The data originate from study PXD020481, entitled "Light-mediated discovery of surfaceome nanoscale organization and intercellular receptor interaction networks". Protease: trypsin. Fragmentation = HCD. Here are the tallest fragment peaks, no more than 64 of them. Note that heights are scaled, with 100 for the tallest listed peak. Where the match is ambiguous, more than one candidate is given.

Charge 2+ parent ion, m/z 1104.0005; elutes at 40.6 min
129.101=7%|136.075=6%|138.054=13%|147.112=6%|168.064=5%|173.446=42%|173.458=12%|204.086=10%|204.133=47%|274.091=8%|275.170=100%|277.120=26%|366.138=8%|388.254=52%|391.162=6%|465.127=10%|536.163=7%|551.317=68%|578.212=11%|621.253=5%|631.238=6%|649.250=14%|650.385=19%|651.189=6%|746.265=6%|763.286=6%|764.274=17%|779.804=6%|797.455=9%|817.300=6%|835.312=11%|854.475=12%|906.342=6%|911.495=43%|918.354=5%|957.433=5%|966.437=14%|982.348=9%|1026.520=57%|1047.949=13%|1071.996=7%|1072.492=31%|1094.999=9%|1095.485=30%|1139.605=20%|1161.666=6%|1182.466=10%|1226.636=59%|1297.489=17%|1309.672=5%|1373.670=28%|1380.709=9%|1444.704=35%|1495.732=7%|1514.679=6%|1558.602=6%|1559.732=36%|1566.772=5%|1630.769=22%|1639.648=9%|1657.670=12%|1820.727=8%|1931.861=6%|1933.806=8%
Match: IM(+31.99)NGEADAM(+15.99)SLDGGFVYIAGK
Certainty: fairly confident
Mods: dioxidation on M2 and oxidation on M9; Molecular formula: C94H147N23O34S2; Calculated mass: 2205.9922 Da; Precursor error: -2.6 ppm; Bonds covered: 18 of 20; Protein: Serotransferrin (TF, P02787); Location: 400-420; Observed mass: 2205.986 Da; Order taken from the database: I1-M2, G4-E5
Annotated peaks:
  275.170 y3
  551.317 y5
  1226.636 y12
  1026.520 y10
  388.254 y4
  204.133 y2
  911.495 y9
  1559.732 y15
  1444.704 y14
  1095.485 prec-NH3++
  1373.670 y13
  277.120 b2
  1630.769 y16
  1139.605 y11
  650.385 y6
  854.475 y8
  797.455 y7
  1094.999 prec-H2O++
  1639.648 b16-NH3
  1380.709 y14-CH4SO
  1495.732 y15-CH4SO
  129.101 y1-H2O
  1071.996 prec-CH4SO++
  817.300 b8-NH3
  147.112 y1
  763.286 b7
  136.075 imm. Y
  631.238 b6-NH3
  391.162 b3
  746.265 b7-NH3
  957.433 y19-NH3++
  1309.672 y13-CH4SO
  1566.772 y16-CH4SO